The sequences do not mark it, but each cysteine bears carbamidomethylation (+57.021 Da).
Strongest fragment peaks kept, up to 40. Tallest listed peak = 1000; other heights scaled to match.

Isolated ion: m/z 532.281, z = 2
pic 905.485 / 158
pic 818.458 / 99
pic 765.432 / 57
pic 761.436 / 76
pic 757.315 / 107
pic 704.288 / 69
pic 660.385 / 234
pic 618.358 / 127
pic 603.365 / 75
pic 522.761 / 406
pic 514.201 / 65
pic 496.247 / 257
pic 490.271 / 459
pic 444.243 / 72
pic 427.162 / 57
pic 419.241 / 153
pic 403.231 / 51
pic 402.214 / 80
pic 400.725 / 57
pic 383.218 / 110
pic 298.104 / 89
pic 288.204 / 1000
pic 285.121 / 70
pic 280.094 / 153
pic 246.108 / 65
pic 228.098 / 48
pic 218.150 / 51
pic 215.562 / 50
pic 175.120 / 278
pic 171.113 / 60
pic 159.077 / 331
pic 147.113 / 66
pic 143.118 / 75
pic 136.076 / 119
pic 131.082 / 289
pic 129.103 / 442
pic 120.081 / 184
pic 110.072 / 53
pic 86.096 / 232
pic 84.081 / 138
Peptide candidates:
  SASGTGIAPFR, 0.99
Modifications: none | Elemental formula: C46H74N14O15 | Bond coverage: 8 of 10 | Neutral mass: 1062.547 Da | Cleavage: one end was not made by the enzyme
Peaks accounted for: imm(L/I) (86.096) | imm(F) (120.081) | a_2 (131.082) | internal GI-CO (143.118) | b_2 (159.077) | internal GI (171.113) | y_1 (175.120) | b_3-H2O (228.098) | b_3 (246.108) | b_4-H2O (285.121) | y_8-H2O 2+ (400.725) | y_3-NH3 (402.214) | y_3 (419.241) | y_9-H2O 2+ (444.243) | y_4 (490.271) | y_5 (603.365) | y_6 (660.385) | y_7 (761.436) | y_8 (818.458) | y_9 (905.485)

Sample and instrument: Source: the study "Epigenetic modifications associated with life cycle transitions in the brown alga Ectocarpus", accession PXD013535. Species of origin: Ectocarpus siliculosus. Sample details: strain: Ec32; material: histones from isolated nuclei; extract: acid-extracted histones, SDS-PAGE gel band, protease digest. Peptides were generated by digestion with trypsin. How were the spectra acquired? On Q Exactive HF-X, using HCD.